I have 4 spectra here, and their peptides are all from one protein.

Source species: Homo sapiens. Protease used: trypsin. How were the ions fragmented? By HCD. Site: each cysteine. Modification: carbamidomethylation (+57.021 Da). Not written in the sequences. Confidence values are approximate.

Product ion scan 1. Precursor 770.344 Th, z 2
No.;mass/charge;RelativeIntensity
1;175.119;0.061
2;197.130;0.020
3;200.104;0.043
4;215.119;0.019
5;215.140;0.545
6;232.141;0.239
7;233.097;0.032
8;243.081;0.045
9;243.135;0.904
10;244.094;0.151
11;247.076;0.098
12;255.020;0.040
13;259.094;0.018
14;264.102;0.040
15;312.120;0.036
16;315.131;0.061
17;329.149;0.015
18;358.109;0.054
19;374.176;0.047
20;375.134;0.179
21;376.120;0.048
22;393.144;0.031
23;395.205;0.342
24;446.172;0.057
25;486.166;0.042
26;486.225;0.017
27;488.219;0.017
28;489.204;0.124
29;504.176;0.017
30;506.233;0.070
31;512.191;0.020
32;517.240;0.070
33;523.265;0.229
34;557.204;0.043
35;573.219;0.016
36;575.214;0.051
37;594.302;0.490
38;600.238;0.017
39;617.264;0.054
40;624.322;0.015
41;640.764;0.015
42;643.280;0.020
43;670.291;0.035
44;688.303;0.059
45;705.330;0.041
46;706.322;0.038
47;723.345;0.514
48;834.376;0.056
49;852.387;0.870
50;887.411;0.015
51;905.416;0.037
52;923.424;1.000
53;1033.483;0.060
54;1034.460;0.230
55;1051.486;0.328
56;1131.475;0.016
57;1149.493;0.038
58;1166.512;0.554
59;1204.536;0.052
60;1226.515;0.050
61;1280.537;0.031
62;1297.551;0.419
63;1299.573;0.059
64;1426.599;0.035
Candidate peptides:
1) LEMDQAEEAQYGR, very strong, 99%
Peaks accounted for: 175.12 is y1+, 200.10 is int(QA), 215.14 is a2+, 232.14 is y2+, 243.14 is b2+, 244.09 is int(DQ), 247.08 is int(MD), 259.09 is int(EE), 315.13 is int(DQA), 329.15 is int(QAE), 358.11 is int(EMD-H2O), 374.18 is b3+, 375.13 is int(MDQ), 376.12 is int(EMD), 395.21 is y3+, 446.17 is int(MDQA), 489.20 is b4+, 504.18 is int(EMDQ), 506.23 is y4-NH3+, 517.24 is y9-H2O++, 523.27 is y4+, 594.30 is y5+, 600.24 is b5-NH3+, 617.26 is b5+, 640.76 is y11-NH3++, 670.29 is b6-H2O+, 688.30 is b6+, 705.33 is y6-H2O+, 706.32 is y6-NH3+, 723.35 is y6+, 834.38 is y7-H2O+, 852.39 is y7+, 905.42 is y8-H2O+, 923.42 is y8+, 1033.48 is y9-H2O+, 1034.46 is y9-NH3+, 1051.49 is y9+, 1149.49 is y10-NH3+, 1166.51 is y10+, 1280.54 is y11-NH3+, 1297.55 is y11+, 1426.60 is y12+

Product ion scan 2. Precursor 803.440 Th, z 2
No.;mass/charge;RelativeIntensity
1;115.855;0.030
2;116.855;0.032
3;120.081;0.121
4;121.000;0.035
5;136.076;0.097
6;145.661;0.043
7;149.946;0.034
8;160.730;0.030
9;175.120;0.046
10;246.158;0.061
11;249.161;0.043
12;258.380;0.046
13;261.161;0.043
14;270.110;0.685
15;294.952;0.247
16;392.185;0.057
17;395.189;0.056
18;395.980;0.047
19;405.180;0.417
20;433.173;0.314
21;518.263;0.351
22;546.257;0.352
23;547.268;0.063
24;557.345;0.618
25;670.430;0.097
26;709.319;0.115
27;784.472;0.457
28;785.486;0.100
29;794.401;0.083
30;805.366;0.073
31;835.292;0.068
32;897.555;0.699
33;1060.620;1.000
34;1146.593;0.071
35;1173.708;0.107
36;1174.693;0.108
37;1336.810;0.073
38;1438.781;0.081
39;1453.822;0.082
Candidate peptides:
1) PGDYLYLNIPTIAR, very strong, 99%
Peaks accounted for: 136.08 is imm. Y, 175.12 is y1+, 246.16 is y2+, 270.11 is b3+, 392.19 is int(DYL), 405.18 is a4+, 433.17 is b4+, 518.26 is a5+, 546.26 is b5+, 557.35 is y5+, 670.43 is y6+, 709.32 is b6+, 784.47 is y7+, 897.56 is y8+, 1060.62 is y9+, 1146.59 is b10+, 1173.71 is y10+

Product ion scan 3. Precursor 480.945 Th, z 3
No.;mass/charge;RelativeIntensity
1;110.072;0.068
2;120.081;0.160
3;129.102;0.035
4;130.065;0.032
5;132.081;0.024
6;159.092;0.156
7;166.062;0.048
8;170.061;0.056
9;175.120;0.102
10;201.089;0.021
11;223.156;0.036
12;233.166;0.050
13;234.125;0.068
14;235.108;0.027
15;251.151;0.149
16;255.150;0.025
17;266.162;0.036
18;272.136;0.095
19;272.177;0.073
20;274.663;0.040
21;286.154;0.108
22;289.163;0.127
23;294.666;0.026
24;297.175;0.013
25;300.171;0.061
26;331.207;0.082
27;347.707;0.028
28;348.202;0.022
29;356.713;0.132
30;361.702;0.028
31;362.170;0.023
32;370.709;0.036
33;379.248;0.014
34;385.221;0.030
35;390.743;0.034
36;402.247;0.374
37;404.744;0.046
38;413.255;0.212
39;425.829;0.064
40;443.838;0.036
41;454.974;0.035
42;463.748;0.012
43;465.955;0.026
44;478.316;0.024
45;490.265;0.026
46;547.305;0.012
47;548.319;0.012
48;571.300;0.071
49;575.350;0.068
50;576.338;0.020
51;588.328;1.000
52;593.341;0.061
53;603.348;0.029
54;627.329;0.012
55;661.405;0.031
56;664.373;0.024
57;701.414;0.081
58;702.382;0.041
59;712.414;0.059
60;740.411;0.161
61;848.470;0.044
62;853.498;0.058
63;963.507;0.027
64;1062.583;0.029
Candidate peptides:
1) LHKVDFIWINR, very strong, 99%
Peaks accounted for: 110.07 is imm. H, 120.08 is imm. F, 159.09 is imm. W, 175.12 is y1+, 223.16 is a2+, 251.15 is b2+, 266.16 is int(HK), 272.14 is y2-NH3+, 272.18 is int(IW-CO), 286.15 is y4-NH3++, 289.16 is y2+, 294.67 is y4++, 297.18 is b5++, 300.17 is int(IW), 361.70 is b6-H2O++, 362.17 is int(VDF), 370.71 is b6++, 379.25 is b3+, 385.22 is y3-NH3+, 402.25 is y3+, 413.26 is int(IWI), 478.32 is b4+, 490.27 is int(KVDF), 571.30 is y4-NH3+, 588.33 is y4+, 593.34 is b5+, 664.37 is y10++, 701.41 is y5+, 712.41 is a6+, 740.41 is b6+, 848.47 is y6+, 853.50 is b7+, 963.51 is y7+, 1062.58 is y8+

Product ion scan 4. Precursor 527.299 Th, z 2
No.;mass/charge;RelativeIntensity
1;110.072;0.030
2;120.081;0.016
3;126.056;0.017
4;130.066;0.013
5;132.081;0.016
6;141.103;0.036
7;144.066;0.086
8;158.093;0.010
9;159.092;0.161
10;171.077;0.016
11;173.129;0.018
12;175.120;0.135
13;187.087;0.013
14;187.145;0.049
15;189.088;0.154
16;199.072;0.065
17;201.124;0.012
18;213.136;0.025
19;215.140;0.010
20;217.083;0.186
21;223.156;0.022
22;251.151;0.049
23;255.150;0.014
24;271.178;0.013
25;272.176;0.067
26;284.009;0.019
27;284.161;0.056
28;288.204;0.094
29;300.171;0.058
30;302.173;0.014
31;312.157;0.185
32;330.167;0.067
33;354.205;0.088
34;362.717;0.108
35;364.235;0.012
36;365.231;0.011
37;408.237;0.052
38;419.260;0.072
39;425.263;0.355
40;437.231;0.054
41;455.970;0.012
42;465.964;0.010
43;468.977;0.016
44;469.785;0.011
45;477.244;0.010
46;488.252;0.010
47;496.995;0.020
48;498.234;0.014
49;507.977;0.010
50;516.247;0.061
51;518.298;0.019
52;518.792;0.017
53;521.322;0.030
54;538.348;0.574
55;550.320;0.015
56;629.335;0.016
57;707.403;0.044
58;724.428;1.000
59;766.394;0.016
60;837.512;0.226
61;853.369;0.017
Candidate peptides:
1) DTIWLHIR, very strong, 99%
Peaks accounted for: 110.07 is imm. H, 158.09 is y1-NH3+, 159.09 is imm. W, 175.12 is y1+, 187.15 is int(TI-CO), 189.09 is a2+, 199.07 is b2-H2O+, 215.14 is int(TI), 217.08 is b2+, 223.16 is int(LH-CO), 251.15 is int(LH), 271.18 is y2-NH3+, 272.18 is int(IW-CO), 288.20 is y2+, 300.17 is int(IW), 302.17 is a3+, 312.16 is b3-H2O+, 330.17 is b3+, 354.21 is y5-NH3++, 362.72 is y5++, 364.24 is int(LHI), 408.24 is y3-NH3+, 419.26 is y6++, 425.26 is y3+, 437.23 is int(WLH), 469.79 is y7++, 488.25 is a4+, 498.23 is b4-H2O+, 516.25 is b4+, 521.32 is y4-NH3+, 538.35 is y4+, 629.34 is b5+, 707.40 is y5-NH3+, 724.43 is y5+, 766.39 is b6+, 837.51 is y6+

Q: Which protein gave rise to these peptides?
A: NADPH oxidase 5 (NOX5, Q96PH1).

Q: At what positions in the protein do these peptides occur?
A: PGDYLYLNIPTIAR (473-486), DTIWLHIR (502-509), LHKVDFIWINR (631-641), LEMDQAEEAQYGR (656-668).

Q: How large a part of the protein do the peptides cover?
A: Covered residues: 46/765 (6%).